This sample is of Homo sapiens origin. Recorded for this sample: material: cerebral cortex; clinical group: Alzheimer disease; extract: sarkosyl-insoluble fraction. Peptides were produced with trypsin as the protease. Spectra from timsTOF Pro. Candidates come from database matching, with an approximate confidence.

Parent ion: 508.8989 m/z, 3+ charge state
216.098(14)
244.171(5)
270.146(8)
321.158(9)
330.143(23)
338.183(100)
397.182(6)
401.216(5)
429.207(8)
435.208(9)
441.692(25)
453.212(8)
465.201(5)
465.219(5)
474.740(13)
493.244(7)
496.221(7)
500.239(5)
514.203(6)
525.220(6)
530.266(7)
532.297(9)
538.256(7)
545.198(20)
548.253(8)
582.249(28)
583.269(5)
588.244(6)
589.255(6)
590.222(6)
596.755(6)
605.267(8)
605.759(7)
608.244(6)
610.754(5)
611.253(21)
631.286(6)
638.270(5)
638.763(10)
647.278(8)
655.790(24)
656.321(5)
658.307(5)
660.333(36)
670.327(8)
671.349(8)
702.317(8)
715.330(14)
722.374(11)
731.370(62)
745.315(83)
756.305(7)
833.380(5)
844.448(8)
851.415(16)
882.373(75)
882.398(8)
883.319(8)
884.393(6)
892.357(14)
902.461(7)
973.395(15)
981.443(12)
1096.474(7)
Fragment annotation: 216.098 -> TN internal, 321.158 -> y2-NH3+, 330.143 -> TNN internal, 338.183 -> y2+, 429.207 -> VTNN internal, 441.692 -> y6++, 453.212 -> y3+, 465.219 -> NNVH internal, 545.198 -> HYEN[+0.9840] internal, 548.253 -> y8++, 582.249 -> y4+, 596.755 -> y9-NH3++, 605.267 -> y9++, 647.278 -> y10-NH3++, 655.790 -> y10++, 745.315 -> y5+, 882.373 -> y6+, 981.443 -> y7+
Candidate: DVTNNVHYEN[+0.9840]YR
Estimated confidence: secure, 99%
Modifications: deamidation on N10
Chemical formula: C65H93N19O24
Calculated monoisotopic mass: 1523.6641 Da
Share of listed intensity explained: 51%
Backbone bonds with an ion: 9 of 11
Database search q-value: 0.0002
Order not fixed by the main ion series: D1-V2, Y11-R12